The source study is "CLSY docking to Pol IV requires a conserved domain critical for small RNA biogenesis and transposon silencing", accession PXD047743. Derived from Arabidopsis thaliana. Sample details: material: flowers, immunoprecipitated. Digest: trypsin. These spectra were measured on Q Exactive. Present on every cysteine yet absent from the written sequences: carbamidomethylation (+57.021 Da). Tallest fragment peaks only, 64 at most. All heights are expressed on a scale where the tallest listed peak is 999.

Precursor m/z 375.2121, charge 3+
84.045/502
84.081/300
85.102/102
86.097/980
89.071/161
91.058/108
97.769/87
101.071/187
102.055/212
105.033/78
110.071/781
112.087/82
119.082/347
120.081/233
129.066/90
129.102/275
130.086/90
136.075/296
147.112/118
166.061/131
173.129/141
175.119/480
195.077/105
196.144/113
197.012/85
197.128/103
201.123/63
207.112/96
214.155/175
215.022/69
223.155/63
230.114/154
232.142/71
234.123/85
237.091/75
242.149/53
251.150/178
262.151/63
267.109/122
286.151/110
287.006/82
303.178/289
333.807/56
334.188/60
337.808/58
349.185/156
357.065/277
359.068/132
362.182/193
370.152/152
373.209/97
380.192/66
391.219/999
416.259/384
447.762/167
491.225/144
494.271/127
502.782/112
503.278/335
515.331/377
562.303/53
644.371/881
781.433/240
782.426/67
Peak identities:
175.119: y1+ +R
303.178: y2+ +Q
416.259: y3+ +L
515.331: y4+ +V
644.371: y5+ +E
781.433: y6+ +H
391.219: y6++
447.762: y7++ +I
230.114: b2+ +TQ
286.151: y2-NH3+
502.782: y8-H2O++
503.278: y8-NH3++
214.155: int. QI-CO
223.155: int. IH-CO
242.149: int. QI
251.150: int. IH
267.109: int. HE
362.182: int. IHE-H2O
380.192: int. IHE
84.045: immonium E-H2O
86.097: immonium L/I
101.071: immonium Q
102.055: immonium E
110.071: immonium H
112.087: immonium R-NH3
Matches: {"TQIHEVLQR": "99%"}
Elemental formula: C48H82N16O15
Monoisotopic mass: 1122.6146 Da
Error: -0.1 ppm
Cleavages seen: 7 of 8
Order not fixed by the main ion series: T1-Q2